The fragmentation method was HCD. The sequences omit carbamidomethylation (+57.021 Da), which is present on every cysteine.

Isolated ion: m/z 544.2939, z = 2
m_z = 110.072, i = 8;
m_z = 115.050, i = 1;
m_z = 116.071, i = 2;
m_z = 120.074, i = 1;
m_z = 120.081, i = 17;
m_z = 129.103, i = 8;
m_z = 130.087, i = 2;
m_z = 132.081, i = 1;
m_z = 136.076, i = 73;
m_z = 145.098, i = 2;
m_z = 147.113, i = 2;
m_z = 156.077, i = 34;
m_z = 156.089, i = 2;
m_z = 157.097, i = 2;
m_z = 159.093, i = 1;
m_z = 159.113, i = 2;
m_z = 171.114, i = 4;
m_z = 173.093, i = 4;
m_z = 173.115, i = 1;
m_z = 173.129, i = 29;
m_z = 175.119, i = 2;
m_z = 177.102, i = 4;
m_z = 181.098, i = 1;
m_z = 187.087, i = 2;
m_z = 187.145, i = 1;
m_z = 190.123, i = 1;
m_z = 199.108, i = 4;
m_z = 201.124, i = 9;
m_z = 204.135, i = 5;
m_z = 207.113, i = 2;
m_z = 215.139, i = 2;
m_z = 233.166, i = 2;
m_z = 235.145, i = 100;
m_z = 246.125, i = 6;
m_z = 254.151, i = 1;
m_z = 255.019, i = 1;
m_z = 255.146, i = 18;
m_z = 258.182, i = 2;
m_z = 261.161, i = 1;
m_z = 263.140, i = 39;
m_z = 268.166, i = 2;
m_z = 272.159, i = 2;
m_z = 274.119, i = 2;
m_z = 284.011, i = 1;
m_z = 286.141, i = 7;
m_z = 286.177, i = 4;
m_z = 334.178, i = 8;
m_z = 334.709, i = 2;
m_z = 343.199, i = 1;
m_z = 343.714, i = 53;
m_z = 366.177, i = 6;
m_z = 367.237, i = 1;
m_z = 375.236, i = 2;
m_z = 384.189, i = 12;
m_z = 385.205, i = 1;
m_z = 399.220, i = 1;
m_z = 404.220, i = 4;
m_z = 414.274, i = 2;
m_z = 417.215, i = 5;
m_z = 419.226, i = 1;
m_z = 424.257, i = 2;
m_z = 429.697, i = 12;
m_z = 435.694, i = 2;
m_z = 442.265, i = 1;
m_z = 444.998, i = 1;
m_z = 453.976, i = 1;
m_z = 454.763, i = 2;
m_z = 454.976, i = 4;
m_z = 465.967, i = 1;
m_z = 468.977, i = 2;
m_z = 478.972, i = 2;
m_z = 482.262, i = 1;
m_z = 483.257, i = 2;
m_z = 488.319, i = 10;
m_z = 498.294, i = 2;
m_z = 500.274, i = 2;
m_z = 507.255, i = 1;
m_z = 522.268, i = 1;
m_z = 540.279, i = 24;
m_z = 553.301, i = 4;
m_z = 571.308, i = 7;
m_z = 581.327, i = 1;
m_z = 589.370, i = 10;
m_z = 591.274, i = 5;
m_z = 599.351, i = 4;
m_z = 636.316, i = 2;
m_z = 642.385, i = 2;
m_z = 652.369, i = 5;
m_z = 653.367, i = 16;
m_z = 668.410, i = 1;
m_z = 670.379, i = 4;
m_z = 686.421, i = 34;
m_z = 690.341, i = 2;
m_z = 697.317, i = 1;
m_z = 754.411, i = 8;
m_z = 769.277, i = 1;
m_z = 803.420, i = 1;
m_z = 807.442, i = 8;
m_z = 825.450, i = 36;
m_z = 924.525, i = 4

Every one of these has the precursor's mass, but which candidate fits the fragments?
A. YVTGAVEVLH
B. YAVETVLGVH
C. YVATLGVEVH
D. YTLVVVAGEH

Candidate C: YVATLGVEVH.

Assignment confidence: 99%
Assignments:
H immonium: 110.07
internal GV-CO: 129.10
Y immonium: 136.08
internal AT-CO: 145.10
y1: 156.08
internal GV: 157.10
internal VA: 171.11
internal AT: 173.09
internal TL-CO: 187.15
internal TL: 215.14
a2: 235.15
internal VAT-H2O: 254.15
y2: 255.15
b2: 263.14
internal ATL-H2O: 268.17
internal VAT: 272.16
internal GVE: 286.14
internal ATL: 286.18
b3: 334.18
internal ATLG: 343.20
y3-H2O: 366.18
y3: 384.19
y8-H2O++: 404.22
b4-H2O: 417.22
y4: 483.26
y5-H2O: 522.27
y5: 540.28
y6: 653.37
y7: 754.41
y8-H2O: 807.44
y8: 825.45
y9: 924.53